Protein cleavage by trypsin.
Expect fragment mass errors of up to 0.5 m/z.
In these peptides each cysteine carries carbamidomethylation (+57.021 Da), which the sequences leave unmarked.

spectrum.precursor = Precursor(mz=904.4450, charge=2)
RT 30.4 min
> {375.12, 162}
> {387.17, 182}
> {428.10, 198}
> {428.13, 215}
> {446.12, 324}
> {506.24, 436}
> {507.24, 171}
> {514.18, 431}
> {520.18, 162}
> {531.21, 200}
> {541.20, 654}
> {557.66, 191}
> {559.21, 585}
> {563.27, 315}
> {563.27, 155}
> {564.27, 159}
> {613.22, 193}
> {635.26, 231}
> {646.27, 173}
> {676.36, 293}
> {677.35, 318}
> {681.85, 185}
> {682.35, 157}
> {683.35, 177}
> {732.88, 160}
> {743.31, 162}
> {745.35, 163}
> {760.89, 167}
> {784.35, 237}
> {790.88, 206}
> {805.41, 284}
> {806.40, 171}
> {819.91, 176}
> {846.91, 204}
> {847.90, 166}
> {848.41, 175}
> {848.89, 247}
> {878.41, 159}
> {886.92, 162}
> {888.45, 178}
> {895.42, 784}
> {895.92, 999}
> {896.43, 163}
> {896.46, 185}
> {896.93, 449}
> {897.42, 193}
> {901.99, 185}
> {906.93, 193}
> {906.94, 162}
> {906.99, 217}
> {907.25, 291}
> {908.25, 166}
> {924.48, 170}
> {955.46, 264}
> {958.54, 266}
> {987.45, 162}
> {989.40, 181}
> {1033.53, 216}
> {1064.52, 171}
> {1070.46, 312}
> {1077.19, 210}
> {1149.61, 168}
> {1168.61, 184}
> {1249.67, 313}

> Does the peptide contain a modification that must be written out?
Yes, a diglycine remnant of ubiquitin on K9.

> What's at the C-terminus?
That is arginine (R).

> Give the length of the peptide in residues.
The peptide has 16 residues.

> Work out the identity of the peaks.
y4+ = 506.24, y5+ +G = 563.27, y6+ +L = 676.36, y7+ +E = 805.41, y10+ +TTK(gg) = 1249.67, y11++ +I = 681.85, y13++ +GT = 760.89, y15++ +GD = 846.91, b5+ = 446.12, b6+ +I = 559.21, y3-H2O+ = 387.17, b5-H2O+ = 428.13, b6-H2O+ = 541.20, b8-H2O+ = 743.31, a6+ = 531.21, precursor-H2O++ = 895.42, y4+ isotope = 507.24, y7+ isotope = 806.40

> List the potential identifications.
DGDGTITTK(gg)ELGTVMR
Assignment confidence: 99%

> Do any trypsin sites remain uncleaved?
Count: 0.